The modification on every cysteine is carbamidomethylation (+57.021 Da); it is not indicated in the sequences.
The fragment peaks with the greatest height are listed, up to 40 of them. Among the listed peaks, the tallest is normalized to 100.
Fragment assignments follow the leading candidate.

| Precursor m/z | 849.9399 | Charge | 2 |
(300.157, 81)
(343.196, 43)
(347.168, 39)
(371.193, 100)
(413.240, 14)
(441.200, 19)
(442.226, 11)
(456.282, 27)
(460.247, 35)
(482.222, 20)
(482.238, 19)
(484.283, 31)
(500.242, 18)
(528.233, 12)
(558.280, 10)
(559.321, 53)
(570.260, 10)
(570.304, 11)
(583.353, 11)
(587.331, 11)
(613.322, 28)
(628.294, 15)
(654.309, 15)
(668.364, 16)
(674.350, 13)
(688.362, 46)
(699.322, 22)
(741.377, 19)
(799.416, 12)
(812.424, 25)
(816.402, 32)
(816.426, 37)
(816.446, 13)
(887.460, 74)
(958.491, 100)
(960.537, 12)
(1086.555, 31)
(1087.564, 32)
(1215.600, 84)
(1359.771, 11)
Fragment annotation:
ion	m/z
y3 +DGR	347.168
y4 +I	460.247
y5 +V	559.321
y6 +E	688.362
y7 +Q	816.426
y8 +A	887.460
y9 +A	958.491
y10 +Q	1086.555
y11 +E	1215.600
b3 +LAD	300.157
b4 +A	371.193
b5 +I	484.283
b6 +E	613.322
b7 +Q	741.377
b8 +A	812.424
a4	343.196
a5	456.282
y10 13C	1087.564
Possible sequences:
- LADAIEQAAQEVIDGR: 99%
Calculated mass: 1697.8584 Da
Precursor error: +4.0 ppm
Intensity explained: 73%
Bond coverage: 11 of 15
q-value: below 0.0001
Order not shown by the fragments: L1-D3, D14-R16

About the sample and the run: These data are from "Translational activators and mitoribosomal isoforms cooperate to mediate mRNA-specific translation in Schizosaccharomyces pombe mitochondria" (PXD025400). Species: Schizosaccharomyces pombe 927. The sample: material: mitochondria; extract: anti-cMyc immunoprecipitate. Protein cleavage by trypsin. Recorded on timsTOF Pro.